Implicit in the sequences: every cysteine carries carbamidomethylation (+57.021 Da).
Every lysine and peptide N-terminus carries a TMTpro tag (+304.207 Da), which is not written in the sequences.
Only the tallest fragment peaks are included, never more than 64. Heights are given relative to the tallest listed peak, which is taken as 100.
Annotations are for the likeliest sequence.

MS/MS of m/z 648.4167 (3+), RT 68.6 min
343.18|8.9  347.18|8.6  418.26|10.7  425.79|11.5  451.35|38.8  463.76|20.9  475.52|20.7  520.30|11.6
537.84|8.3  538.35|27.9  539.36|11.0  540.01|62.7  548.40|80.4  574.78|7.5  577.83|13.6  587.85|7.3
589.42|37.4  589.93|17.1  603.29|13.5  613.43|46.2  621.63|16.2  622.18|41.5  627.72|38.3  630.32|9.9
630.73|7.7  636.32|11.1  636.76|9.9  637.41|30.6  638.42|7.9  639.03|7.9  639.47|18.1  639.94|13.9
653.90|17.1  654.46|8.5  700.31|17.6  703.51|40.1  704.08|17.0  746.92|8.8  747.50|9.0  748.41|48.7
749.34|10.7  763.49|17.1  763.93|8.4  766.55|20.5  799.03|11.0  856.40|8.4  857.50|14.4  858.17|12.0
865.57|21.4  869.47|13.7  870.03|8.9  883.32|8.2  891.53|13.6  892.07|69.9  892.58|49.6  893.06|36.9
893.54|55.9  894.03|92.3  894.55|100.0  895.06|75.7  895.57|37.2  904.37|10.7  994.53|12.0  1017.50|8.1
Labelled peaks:
418.26 b1
425.79 b2^2+
451.35 y1
475.52 b3^2+
538.35 y2
539.36 y2 M+1
540.01 b4^2+
589.42 b5^2+
637.41 y3
638.42 y3 M+1
653.90 b6^2+
703.51 b7^2+
746.92 b8^2+
763.49 y8^2+
766.55 y4
865.57 y5
994.53 y6
Candidate: IKVEVEVSK (secure, 99%)
PTMs: only the fixed ones; Molecular formula: C70[13C]21H158N14[15N]6O24; Theoretical neutral mass: 1942.2284 Da; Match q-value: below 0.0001; Protein: Secreted protein (KY5_3790c, A0A291QB71); Protein positions: 153-161; Neutral mass: 1942.228 Da

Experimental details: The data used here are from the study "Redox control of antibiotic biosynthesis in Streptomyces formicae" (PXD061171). The sample material stems from Streptomyces formicae. Proteolysis: trypsin. Instrument: Orbitrap Eclipse (fragmentation by CID). Fragment masses are of low resolution, good to about 0.5 m/z.